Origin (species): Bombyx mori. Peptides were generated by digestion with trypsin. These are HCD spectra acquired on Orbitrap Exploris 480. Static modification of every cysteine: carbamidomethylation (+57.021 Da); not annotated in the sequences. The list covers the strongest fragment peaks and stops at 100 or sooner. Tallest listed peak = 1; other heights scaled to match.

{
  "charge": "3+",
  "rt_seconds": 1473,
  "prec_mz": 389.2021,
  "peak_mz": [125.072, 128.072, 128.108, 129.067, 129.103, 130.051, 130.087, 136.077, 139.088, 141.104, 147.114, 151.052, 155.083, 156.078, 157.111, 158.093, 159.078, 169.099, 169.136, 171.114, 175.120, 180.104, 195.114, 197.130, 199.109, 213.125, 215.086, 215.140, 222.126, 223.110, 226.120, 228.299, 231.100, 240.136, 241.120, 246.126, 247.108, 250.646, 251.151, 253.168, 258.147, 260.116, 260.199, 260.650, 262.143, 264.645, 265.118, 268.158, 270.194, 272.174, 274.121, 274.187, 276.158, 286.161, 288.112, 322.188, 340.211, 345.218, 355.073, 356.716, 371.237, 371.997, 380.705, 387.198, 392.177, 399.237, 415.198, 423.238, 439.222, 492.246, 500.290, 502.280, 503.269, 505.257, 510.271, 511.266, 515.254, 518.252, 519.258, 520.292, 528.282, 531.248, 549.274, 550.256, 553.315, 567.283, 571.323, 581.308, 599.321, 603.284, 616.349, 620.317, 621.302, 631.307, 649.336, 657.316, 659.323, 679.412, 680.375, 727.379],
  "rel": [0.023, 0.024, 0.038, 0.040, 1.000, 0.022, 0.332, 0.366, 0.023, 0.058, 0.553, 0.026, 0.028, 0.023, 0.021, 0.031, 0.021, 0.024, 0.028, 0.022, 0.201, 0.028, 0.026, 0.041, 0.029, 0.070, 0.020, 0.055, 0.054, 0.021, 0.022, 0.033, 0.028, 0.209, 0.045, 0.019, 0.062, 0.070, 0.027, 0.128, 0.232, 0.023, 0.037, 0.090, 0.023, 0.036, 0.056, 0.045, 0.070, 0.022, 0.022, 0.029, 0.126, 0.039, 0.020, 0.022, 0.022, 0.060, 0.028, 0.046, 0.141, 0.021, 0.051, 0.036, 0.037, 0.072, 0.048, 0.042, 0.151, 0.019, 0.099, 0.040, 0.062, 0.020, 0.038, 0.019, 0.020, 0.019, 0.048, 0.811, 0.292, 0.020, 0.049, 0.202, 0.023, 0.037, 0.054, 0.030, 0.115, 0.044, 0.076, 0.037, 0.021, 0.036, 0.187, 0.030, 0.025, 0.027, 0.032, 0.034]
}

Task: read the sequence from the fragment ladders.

The precursor, m/z 389.2021 with charge state 3+, has neutral mass 1164.584 Da.

y ions, from the C-terminus, starting at water plus a proton (19.018):
y1 147.114: +128.096 = K
y2 276.158: +129.044 = E
y3 439.222: +163.064 = Y
y4 567.283: +128.061 = Q
The whole peptide (MH+) lies 598.31 above the last y ion, matching an unassigned stretch

From a start of one proton (1.007), the b ions read from the N-terminal end:
b2 270.194: +269.187 = a gap consistent with L/I + R
b3 399.237: +129.043 = E
b4 528.282: +129.045 = E
b5 599.321: +71.039 = A
b6 727.379: +128.058 = Q
From the last b ion to the whole peptide (MH+ - H2O): 420.20 = an unassigned stretch

What the steps support is [269.187]EEAQYEK; they leave the rest open.

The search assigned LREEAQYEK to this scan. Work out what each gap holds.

269.187: LR, 269.185 by calculation
Peptide mass: 1164.578 Da (calculated).

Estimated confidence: near certain
Peaks accounted for: 147.114 = y1 | 276.158 = y2 | 439.222 = y3 | 567.283 = y4 | 270.194 = b2 | 399.237 = b3 | 528.282 = b4 | 264.645 = b4++ | 599.321 = b5 | 727.379 = b6 | 129.103 = y1-H2O | 130.087 = y1-NH3 | 258.147 = y2-H2O | 549.274 = y4-H2O | 550.256 = y4-NH3 | 253.168 = b2-NH3 | 510.271 = b4-H2O | 581.308 = b5-H2O | 500.290 = a4 | 571.323 = a5 | 415.198 = internal-REE | 136.077 = imm(Y)